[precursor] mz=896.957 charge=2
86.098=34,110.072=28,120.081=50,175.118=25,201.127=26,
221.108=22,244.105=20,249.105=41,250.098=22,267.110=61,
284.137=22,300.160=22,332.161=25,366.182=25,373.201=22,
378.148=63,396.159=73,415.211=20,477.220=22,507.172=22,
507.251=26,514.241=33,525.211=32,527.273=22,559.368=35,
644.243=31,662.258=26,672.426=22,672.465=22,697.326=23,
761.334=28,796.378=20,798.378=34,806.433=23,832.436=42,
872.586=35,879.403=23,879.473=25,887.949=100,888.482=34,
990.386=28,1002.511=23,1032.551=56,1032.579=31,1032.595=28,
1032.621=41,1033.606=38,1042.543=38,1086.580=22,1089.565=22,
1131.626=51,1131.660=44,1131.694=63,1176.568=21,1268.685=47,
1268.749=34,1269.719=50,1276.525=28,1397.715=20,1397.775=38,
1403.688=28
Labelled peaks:
86.098: L/I immonium
110.072: H immonium
175.118: y1
249.105: b2-H2O
267.110: b2
366.182: int(EHV)
378.148: b3-H2O
396.159: b3
559.368: y5
644.243: b5-H2O
662.258: b5
761.334: b6
832.436: y14²⁺
887.949: prec-H2O²⁺
990.386: b8-H2O
1032.595: y9
1131.660: y10
1268.749: y11
1397.775: y12
Matches:
1) EHEEHVC[+57.0215]SILASLLR | 0.90
PTMs: carbamidomethylation on C7 | Molecular formula: C76H125N23O25S | Monoisotopic mass: 1791.8938 Da | Explained intensity: 39% | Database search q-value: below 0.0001 | Species: Homo sapiens

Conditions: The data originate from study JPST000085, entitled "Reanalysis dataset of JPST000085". The biological material was derived from Homo sapiens. Sample conditions: strain: 585A1 induced pluripotent stem cell line; material: cells. Proteolysis: trypsin. The spectra were recorded on TripleTOF 5600.